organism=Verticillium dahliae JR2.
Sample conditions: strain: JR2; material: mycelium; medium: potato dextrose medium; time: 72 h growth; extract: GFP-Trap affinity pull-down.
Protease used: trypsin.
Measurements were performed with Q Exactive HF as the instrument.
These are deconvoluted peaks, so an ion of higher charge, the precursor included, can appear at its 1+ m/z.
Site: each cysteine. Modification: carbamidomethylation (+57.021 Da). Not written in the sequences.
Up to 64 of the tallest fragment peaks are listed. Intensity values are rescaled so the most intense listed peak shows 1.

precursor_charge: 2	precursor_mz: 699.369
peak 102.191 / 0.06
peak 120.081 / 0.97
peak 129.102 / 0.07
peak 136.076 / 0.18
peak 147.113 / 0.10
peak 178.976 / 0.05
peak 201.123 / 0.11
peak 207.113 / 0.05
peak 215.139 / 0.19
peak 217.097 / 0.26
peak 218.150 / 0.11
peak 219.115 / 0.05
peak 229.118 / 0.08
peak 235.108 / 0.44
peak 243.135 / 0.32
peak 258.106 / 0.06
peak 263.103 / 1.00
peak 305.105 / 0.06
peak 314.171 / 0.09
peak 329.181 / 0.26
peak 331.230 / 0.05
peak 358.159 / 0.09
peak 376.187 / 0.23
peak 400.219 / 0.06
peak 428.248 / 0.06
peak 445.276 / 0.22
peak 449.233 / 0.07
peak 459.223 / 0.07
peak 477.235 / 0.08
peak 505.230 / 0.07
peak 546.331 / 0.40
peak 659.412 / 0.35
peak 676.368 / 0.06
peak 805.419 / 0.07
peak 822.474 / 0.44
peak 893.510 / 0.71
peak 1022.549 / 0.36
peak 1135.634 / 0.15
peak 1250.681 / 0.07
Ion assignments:
120.081  imm. F
129.102  y1-H2O
136.076  imm. Y
147.113  y1
201.123  y2-NH3
215.139  int LT
218.150  y2
229.118  int DL
235.108  a2
243.135  int LE
263.103  b2
314.171  int LEA
329.181  int LTN
331.230  y3
358.159  int DLE
376.187  b3
400.219  int TNLA
428.248  y4-NH3
445.276  y4
477.235  a4
505.230  b4
546.331  y5
659.412  y6
822.474  y7
893.510  y8
1022.549  y9
1135.634  y10
1250.681  y11
Top hit: FDLEAYLTNLAK
Chance of being right: 99%
Modifications: none | Monoisotopic mass: 1396.7238 Da | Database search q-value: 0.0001 | From protein: ATP synthase F(0) complex subunit e, mitochondrial (BJF96_g7834, A0A2J8CSN9) | Residues: 80-91 | Species: Verticillium dahliae | Order not fixed by the main ion series: none